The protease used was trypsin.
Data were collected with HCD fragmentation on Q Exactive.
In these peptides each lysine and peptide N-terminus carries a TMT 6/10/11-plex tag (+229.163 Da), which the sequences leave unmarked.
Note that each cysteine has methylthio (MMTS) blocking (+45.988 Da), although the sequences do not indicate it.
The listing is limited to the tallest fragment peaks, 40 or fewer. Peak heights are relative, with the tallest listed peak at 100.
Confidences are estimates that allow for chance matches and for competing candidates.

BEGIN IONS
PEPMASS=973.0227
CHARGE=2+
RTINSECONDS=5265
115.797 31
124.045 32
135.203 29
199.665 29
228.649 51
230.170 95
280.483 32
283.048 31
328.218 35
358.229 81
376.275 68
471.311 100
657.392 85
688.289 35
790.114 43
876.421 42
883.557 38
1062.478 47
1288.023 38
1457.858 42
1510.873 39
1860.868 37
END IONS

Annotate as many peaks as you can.
y(1) at 376.275, y(5) at 876.421, y(7) at 1062.478, b(2) at 358.229, b(3) at 471.311, b(4) at 657.392, b(6) at 883.557, tag ion at 230.170

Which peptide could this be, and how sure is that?
1) GALWILGEYCSTK (99%)

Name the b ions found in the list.
b2, b3, b4 and b6.

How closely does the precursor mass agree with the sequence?
Expected m/z 973.0200; deviation +2.8 ppm.

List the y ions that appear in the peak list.
y1, y5 and y7.